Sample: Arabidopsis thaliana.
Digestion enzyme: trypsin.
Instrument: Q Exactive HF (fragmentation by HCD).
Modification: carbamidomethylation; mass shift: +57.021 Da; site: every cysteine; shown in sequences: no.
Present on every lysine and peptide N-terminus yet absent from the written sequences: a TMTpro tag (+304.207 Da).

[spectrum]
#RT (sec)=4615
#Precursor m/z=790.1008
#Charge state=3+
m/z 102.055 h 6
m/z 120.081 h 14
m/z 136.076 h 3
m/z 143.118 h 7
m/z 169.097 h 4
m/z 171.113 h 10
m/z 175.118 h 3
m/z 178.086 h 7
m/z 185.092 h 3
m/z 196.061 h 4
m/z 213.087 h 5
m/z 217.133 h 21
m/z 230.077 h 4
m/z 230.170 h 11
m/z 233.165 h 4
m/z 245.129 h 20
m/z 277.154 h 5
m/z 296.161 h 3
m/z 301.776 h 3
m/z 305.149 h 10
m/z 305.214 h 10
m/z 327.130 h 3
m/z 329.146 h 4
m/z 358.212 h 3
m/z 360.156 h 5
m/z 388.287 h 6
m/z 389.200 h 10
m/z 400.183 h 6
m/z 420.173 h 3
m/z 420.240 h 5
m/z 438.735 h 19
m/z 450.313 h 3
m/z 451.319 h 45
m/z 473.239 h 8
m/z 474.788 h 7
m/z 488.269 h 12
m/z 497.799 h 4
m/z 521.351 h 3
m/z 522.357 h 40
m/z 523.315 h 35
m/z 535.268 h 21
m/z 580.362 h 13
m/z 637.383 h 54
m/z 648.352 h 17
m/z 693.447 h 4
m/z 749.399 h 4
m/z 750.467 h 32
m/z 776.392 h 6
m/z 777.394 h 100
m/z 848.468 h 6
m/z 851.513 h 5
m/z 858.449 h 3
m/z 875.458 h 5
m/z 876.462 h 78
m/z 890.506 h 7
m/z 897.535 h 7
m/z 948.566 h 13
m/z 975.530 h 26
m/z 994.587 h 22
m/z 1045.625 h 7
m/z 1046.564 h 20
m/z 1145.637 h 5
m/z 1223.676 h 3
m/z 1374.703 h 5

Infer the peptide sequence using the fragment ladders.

The neutral mass calculated from the precursor m/z 790.1008 and charge 3+ is 2367.281 Da.

We read the y series from the C-terminus, starting from water plus a proton (19.018):
y1 451.319: +432.301 = K(+304.21)
y2 522.357: +71.038 = A
y3 637.383: +115.026 = D
y4 750.467: +113.084 = L/I
y5 897.535: +147.068 = F
y6 994.587: +97.052 = P
Step from the final y ion to the whole peptide (MH+): 1373.70 = an unassigned stretch

We read the b series from the N-terminus, starting from a proton (1.007):
b1 420.240: +419.233 = D with the terminal +304.21
b2 535.268: +115.028 = D
b3 648.352: +113.084 = L/I
b4 777.394: +129.042 = E
b5 876.462: +99.068 = V
b6 975.530: +99.068 = V
b7 1046.564: +71.034 = A
b8 1145.637: +99.073 = V
b10 1374.703: +229.066 = maybe D + N; order not shown

Together the steps give DDLEVVAV[gap 229.066]PFLDAK, with each open stretch written as its mass. L = Leu or Ile.

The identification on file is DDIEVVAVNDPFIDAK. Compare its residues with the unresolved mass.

The gap of 229.066 is ND, calculated 229.070.
The whole peptide comes to 2367.282 Da, against 2367.281 measured.

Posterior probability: 99%
Labelled peaks: 777.394 is b4 | 876.462 is b5 | 637.383 is y3 | 451.319 is y1 | 522.357 is y2 | 750.467 is y4 | 975.530 is b6 | 994.587 is y6 | 217.133 is PF-CO internal | 535.268 is b2 | 245.129 is PF internal | 1046.564 is b7 | 648.352 is b3 | 120.081 is imm F | 171.113 is VA internal | 305.214 is tag ion | 473.239 is DPFI internal | 897.535 is y5 | 143.118 is VA-CO internal | 102.055 is imm E | 848.468 is a5 | 400.183 is AVND internal | 1374.703 is b10 | 420.240 is b1 | 213.087 is DP internal | 1145.637 is b8 | 360.156 is DPF internal | 329.146 is VND internal | 497.799 is y6++ | 230.077 is ND internal | 749.399 is a4 | 327.130 is NDP internal | 358.212 is PFI internal | 185.092 is DP-CO internal | 858.449 is b5-H2O